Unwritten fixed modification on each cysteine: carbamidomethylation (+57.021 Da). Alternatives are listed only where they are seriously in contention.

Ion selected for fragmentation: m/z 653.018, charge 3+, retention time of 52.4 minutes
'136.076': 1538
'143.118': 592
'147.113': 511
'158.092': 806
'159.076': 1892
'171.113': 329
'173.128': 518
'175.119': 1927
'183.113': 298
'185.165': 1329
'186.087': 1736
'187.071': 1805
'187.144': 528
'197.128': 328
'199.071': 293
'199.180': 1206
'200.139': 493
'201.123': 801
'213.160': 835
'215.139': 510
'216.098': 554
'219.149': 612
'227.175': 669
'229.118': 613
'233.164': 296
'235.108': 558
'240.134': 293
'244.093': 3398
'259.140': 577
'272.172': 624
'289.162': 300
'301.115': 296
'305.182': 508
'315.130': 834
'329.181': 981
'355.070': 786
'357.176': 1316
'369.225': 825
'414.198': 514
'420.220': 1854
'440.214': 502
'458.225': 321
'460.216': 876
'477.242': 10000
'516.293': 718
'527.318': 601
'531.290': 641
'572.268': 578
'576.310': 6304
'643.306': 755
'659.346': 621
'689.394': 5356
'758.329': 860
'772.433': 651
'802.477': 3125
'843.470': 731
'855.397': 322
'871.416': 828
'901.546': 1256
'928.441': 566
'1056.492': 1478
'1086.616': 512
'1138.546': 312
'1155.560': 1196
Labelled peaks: 175.119: y1+ +R | 420.220: y4+ +GST | 477.242: y5+ +G | 576.310: y6+ +V | 689.394: y7+ +L | 802.477: y8+ +L | 901.546: y9+ +V | 1086.616: y11+ +GQ | 187.071: b2+ +DA | 244.093: b3+ +G | 357.176: b4+ +L | 458.225: b5+ +T | 572.268: b6+ +N | 643.306: b7+ +A | 758.329: b8+ +D | 871.416: b9+ +L | 928.441: b10+ +G | 1056.492: b11+ +Q | 1155.560: b12+ +V | 158.092: y1-NH3+ | 259.140: y2-NH3+ | 460.216: y5-NH3+ | 440.214: b5-H2O+ | 1138.546: b12-NH3+ | 159.076: a2+ | 216.098: a3+ | 329.181: a4+ | 143.118: GL-CO internal | 171.113: GL internal | 185.165: VL-CO internal | 186.087: NA internal | 187.144: LT-CO internal | 197.128: LT-H2O internal | 199.180: LL-CO internal | 201.123: DL-CO internal | 213.160: VL internal | 215.139: LT internal | 227.175: LL internal | 229.118: DL internal | 301.115: NAD internal | 414.198: NADL internal
Call: DAGLTNADLGQVLLVGGSTR
Conf.: 0.99
Intensity explained: 82%
Bond coverage: 16 of 19
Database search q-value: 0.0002
Protein's organism: Roseburia intestinalis

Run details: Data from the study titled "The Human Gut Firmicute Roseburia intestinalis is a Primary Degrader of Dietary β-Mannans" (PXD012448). Sample source (organism): Roseburia intestinalis L1-82. Sample conditions: strain: L1-82; genome: PRJNA30005; medium: YCFA with 0.5% acetylated galactoglucomannan; time: mid-exponential phase. Proteins were digested with trypsin. MS instrument: Q Exactive | fragmentation: HCD.